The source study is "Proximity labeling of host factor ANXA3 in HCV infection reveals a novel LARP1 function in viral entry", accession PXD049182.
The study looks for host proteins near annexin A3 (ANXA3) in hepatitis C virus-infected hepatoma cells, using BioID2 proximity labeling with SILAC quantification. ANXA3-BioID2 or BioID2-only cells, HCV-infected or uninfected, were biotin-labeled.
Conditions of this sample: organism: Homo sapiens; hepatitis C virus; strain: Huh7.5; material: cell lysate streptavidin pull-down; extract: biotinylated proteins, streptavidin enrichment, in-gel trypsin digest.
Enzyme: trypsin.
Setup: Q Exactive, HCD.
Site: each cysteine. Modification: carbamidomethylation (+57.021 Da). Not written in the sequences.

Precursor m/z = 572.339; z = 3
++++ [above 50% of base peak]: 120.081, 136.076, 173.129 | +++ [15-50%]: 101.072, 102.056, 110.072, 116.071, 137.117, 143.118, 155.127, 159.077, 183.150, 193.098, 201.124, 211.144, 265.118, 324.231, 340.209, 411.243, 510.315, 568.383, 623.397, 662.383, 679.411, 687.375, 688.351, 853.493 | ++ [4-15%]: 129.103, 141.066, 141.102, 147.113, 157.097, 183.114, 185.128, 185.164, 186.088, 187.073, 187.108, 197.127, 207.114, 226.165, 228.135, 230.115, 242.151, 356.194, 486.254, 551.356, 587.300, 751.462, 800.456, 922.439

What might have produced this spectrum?
- LPILNQPSTQIVANAK(+8): 0.99

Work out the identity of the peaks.
101.072: imm(Q), 137.117: y_1-H2O, 155.127: y_1, 183.150: a_2, 211.144: b_2, 226.165: y_2, 324.231: b_3, 340.209: y_3, 356.194: int. LNQ, 411.243: y_4, 510.315: y_5, 551.356: b_5, 623.397: y_6, 662.383: b_6-NH3, 679.411: b_6, 687.375: y_13-H2O++, 751.462: y_7

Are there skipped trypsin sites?
No, none.

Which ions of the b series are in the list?
b2, b3, b5 and b6.

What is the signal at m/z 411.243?
That peak, m/z 411.243, is y_4: the last 4 residues (ANAK), charge 1+.